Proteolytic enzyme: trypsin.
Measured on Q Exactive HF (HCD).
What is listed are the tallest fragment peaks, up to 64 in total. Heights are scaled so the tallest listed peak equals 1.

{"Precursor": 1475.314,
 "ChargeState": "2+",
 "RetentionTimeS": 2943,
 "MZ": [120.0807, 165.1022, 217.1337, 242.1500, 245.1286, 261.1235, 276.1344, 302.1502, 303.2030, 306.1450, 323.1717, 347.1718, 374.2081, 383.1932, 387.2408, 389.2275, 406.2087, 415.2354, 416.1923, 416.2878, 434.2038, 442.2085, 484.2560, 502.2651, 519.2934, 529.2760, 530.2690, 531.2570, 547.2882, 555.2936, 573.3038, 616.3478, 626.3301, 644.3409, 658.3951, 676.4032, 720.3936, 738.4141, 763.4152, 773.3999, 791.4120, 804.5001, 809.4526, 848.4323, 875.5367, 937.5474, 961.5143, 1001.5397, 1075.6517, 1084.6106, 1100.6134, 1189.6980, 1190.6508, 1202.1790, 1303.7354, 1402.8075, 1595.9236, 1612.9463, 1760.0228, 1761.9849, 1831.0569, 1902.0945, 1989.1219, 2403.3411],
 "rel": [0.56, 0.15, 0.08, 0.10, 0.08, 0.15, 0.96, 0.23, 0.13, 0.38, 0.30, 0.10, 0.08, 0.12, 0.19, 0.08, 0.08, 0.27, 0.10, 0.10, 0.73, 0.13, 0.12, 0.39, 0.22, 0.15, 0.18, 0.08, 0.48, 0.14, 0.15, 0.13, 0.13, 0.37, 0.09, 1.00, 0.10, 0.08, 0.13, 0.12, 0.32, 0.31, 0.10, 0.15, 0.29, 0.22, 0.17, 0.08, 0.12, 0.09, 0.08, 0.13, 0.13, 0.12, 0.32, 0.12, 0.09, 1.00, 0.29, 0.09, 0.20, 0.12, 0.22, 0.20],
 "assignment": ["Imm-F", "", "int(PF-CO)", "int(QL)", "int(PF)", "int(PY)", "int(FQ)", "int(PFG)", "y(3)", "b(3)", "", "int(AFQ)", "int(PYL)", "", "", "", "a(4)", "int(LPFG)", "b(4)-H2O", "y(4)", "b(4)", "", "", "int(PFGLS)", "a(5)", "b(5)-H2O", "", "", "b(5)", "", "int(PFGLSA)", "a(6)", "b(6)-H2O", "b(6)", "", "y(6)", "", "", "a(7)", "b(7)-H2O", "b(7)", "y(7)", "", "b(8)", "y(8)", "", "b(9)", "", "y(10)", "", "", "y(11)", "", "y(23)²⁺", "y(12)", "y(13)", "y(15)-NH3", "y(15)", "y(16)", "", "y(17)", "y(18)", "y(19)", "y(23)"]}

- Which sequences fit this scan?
  SAFQLPFGLSAAFPLVNNSIAKPYLGVK (almost certain)

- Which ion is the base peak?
  The m/z 1612.9463 peak is y(15), meaning the last 15 residues (PLVNNSIAKPYLGVK), charge 1+.

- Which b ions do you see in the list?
  b3, b4, b5, b6, b7, b8 and b9.